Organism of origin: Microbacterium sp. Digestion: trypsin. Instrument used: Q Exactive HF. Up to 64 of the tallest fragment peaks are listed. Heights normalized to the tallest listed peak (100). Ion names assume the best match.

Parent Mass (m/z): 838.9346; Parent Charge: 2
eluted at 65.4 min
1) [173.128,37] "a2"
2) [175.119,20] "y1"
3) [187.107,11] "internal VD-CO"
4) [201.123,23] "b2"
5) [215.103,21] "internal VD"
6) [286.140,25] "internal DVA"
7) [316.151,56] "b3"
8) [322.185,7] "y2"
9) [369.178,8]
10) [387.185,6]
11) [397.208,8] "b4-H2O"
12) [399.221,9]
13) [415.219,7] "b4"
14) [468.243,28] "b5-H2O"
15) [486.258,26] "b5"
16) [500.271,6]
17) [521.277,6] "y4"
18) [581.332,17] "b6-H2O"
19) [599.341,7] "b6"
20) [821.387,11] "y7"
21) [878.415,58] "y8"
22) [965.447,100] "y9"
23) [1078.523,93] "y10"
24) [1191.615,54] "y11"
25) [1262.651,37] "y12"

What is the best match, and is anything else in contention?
{"TVDVAIISGGNEAQFR": 0.99}

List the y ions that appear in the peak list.
y1, y2, y4, y7, y8, y9, y10, y11 and y12.

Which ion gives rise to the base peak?
The ion at m/z 965.447 is y9, corresponding to the last 9 residues (SGGNEAQFR), charge 1+.

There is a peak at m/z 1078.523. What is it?
m/z 1078.523 represents y10, namely the last 10 residues (ISGGNEAQFR), charge 1+.